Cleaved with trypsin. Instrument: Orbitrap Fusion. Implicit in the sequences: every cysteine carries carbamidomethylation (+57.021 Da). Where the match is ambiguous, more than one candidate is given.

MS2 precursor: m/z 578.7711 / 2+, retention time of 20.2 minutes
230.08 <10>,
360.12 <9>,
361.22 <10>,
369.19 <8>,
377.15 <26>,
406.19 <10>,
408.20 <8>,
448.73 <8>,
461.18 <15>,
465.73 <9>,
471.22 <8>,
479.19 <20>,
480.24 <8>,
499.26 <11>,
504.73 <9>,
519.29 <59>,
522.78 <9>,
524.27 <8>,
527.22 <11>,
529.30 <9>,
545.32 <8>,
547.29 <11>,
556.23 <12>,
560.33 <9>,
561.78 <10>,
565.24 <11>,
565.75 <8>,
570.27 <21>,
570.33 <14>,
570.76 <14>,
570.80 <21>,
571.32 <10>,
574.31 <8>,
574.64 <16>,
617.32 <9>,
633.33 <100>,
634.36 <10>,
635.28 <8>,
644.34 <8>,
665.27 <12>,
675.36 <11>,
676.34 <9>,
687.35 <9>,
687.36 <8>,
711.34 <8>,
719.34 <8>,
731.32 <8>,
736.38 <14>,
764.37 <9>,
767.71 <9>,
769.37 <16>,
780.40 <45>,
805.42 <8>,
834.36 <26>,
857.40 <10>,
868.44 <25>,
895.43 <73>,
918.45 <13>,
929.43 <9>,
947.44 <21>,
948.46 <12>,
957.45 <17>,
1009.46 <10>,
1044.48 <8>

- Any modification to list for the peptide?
  Nope.

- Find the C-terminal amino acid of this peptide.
  R, that is, arginine.

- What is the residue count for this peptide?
  It has 10 residues.

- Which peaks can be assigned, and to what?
  361.22 → y3 +VSR
519.29 → y5 +GT
633.33 → y6 +N
780.40 → y7 +F
895.43 → y8 +D
1009.46 → y9 +N
377.15 → b3 +FND
360.12 → b3-NH3
570.27 → precursor-NH3^2

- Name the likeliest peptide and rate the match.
  FNDFNGTVSR, 99%